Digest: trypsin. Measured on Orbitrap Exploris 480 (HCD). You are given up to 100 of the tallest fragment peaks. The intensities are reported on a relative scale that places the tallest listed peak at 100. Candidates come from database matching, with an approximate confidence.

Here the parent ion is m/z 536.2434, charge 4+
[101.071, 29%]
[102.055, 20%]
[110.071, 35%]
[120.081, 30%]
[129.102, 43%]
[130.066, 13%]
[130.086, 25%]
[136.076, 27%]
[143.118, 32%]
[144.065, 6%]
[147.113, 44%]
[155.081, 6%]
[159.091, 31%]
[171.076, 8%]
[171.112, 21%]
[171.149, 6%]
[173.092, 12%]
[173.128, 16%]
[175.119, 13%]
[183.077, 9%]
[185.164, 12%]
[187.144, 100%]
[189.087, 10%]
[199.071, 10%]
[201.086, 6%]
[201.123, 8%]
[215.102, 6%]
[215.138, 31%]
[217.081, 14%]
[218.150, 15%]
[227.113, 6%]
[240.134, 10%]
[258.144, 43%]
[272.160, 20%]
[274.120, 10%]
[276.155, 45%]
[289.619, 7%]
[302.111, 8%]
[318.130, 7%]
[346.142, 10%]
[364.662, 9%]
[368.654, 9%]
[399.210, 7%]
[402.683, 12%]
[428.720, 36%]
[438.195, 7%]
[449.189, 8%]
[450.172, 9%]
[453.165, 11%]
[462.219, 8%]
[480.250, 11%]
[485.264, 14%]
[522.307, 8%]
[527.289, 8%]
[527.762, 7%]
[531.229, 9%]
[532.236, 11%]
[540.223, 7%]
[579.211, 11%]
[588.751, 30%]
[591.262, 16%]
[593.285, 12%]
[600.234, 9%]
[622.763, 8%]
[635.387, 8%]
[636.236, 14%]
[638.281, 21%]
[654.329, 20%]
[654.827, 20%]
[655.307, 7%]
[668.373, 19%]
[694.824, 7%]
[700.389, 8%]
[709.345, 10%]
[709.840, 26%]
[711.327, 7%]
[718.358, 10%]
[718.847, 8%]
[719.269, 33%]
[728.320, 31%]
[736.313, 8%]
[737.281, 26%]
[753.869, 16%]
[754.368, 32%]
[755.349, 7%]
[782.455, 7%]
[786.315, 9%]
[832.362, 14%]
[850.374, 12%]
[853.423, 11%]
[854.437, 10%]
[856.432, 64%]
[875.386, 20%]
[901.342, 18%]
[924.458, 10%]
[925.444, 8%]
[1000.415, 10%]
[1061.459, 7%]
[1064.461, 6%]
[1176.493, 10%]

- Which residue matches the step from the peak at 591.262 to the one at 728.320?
  The spacing of 137.058 matches histidine (H), whose residue mass is 137.059.

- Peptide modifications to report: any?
  No, none to report.

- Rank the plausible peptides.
  QSNHEGTLVDWFHEADEK (confidence 99%)

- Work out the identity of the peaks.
  276.16,y2
147.11,y1
129.10,y1-H2O
258.14,y2-H2O
110.07,immonium H
159.09,immonium W
728.32,y6
120.08,immonium F
588.75,y9^2
101.07,a1
737.28,b7-NH3
130.09,y1-NH3
638.28,y10^2
875.39,y7
102.06,immonium E
272.16,GTL internal
591.26,y5
832.36,b14-NH3^2
636.24,b6-NH3
130.07,y2-NH3^2
850.37,b8-NH3
579.21,b5-NH3
532.24,b10-H2O^2
199.07,b2-NH3
1176.49,y9
531.23,y8^2
364.66,y6^2
450.17,b4-NH3
368.65,b7-H2O^2
462.22,y4
449.19,b4-H2O
289.62,b5-H2O^2
694.82,y11^2
318.13,b6-H2O^2
1061.46,y8
438.20,y7^2
1064.46,b10-NH3

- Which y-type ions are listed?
  y1, y2, y4, y5, y6, y7, y8, y9, y10 and y11.

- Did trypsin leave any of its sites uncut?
  None.

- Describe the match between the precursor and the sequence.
  theoretical_mz=536.2435; error=-0.2 ppm.

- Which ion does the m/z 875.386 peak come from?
  The m/z 875.386 peak is y7, meaning the last 7 residues (FHEADEK), charge 1+.